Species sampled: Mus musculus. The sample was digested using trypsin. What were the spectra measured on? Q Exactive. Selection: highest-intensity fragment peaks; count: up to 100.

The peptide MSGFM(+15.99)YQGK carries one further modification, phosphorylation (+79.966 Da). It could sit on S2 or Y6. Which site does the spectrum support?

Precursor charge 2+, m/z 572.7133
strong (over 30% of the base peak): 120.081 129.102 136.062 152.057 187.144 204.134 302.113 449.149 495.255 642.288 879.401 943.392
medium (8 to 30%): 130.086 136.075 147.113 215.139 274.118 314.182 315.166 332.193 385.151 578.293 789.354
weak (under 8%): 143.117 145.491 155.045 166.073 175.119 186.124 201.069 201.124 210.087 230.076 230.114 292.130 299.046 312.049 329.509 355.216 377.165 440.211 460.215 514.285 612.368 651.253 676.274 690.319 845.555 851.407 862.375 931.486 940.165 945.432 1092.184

Compatible with y4 at 495.255, y5 at 642.288 and y6 at 789.354: S2. Not compatible: Y6. The modified residue is S2: MS(+79.97)GFM(+15.99)YQGK.

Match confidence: secure
Annotated peaks: 120.08 F immonium, 129.10 y1-18, 495.26 y4, 204.13 y2, 642.29 y5, 315.17 y3-17, 578.29 y5-64, 332.19 y3, 147.11 y1, 314.18 y3-18, 136.08 Y immonium, 789.35 y6, 130.09 y1-17, 201.07 b2-98, 186.12 y2-18, 299.05 b2